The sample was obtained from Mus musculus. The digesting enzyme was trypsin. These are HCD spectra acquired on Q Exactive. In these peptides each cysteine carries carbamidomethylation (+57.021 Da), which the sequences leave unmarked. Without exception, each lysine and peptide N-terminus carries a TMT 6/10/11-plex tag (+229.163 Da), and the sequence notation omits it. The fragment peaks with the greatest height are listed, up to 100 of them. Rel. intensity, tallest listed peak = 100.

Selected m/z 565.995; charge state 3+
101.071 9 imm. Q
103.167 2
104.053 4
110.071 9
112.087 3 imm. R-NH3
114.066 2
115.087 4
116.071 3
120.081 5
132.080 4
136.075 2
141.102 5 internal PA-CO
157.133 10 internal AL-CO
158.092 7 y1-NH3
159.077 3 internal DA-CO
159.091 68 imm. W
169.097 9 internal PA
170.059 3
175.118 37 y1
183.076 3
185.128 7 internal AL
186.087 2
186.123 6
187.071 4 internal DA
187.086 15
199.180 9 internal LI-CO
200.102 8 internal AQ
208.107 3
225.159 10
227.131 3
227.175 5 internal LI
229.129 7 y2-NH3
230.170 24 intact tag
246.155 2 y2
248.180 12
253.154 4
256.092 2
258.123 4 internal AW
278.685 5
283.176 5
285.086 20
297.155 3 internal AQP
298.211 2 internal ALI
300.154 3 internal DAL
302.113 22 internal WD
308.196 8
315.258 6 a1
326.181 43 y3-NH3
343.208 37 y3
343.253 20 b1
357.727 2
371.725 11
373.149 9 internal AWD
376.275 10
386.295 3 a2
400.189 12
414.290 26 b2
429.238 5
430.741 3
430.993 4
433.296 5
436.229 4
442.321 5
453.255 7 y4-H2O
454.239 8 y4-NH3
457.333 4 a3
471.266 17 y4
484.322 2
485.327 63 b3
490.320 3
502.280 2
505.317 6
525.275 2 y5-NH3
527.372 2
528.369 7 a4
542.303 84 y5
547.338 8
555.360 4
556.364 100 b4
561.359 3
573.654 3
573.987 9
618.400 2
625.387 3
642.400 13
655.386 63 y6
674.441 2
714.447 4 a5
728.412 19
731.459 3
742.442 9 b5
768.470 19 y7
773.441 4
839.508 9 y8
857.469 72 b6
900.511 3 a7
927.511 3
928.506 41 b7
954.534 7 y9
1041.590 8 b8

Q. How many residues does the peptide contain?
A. 14 residues in total.

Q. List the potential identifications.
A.
1) LAAAWDALIAQPAR [99%]